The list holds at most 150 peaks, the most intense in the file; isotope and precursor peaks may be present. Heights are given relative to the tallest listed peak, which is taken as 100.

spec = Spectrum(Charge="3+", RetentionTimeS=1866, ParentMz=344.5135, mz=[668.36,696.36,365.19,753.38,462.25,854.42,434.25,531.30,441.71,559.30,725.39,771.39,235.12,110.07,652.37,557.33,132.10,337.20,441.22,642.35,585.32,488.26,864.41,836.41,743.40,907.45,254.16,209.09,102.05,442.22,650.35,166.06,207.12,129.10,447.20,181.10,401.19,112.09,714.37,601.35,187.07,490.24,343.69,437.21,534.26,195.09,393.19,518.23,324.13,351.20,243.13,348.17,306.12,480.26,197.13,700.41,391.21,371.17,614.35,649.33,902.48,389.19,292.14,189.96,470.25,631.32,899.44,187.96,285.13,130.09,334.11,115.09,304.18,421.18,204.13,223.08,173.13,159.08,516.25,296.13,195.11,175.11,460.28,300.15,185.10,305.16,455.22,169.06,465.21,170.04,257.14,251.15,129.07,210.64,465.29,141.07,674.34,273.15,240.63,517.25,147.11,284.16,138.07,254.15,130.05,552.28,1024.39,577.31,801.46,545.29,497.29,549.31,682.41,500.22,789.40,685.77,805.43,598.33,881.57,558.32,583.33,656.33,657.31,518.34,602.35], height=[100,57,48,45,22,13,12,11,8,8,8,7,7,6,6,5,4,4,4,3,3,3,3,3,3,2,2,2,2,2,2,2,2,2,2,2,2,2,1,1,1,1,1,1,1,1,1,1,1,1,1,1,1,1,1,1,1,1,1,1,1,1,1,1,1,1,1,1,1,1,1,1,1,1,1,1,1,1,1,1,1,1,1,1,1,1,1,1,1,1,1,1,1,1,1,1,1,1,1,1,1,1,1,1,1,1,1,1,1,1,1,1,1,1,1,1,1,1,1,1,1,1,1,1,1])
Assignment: EPRPPHGEL - almost certain, 99%
Calculated monoisotopic mass: 1030.5196 Da
Matched intensity: 54%
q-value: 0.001
Precursor neutral mass: 1030.519 Da
Peak assignments:
* 132.10 = y1
* 455.22 = y4
* 552.28 = y5
* 649.33 = y6
* 805.43 = y7
* 902.48 = y8
* 480.26 = b4
* 240.63 = b4^2
* 577.31 = b5
* 714.37 = b6
* 771.39 = b7
* 243.13 = y2-H2O
* 300.15 = y3-H2O
* 437.21 = y4-H2O
* 534.26 = y5-H2O
* 631.32 = y6-H2O
* 209.09 = b2-H2O
* 365.19 = b3-H2O
* 462.25 = b4-H2O
* 559.30 = b5-H2O
* 696.36 = b6-H2O
* 753.38 = b7-H2O
* 441.71 = b8-H2O^2
* 102.05 = a1
* 549.31 = a5
* 743.40 = a7
* 159.08 = int(GE-CO)
* 169.06 = int(GE-H2O)
* 187.07 = int(GE)
* 195.09 = int(HG)
* 195.11 = int(PP)
* 207.12 = int(PH-CO)
* 235.12 = int(PH)
* 254.16 = int(PR)
* 292.14 = int(PHG)
* 306.12 = int(HGE-H2O)
* 324.13 = int(HGE)
* 389.19 = int(PPHG)
* 421.18 = int(PHGE)
* 518.23 = int(PPHGE)
* 585.32 = int(PRPPH)
* 642.35 = int(PRPPHG)
* 110.07 = imm. H
* 112.09 = imm. R-NH3
* 442.22 = b8-H2O^2 iso1

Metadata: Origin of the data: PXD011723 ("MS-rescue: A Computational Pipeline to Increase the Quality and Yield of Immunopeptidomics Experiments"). The biological source of the sample is Homo sapiens. Recorded for this sample: strain: Jurkat; material: cells; health: T-cell acute lymphoblastic leukemia; treatment: lysis with Triton X-100; dose: 0.113% (w/v); detergent concentration: high relative to critical micelle concentration; extract: HLA class I immunoprecipitation (W6/32); fraction: pooled odd fractions. The spectra come from peptides that were not subjected to protease digestion. The experiment used Orbitrap Fusion Lumos as its mass spectrometer.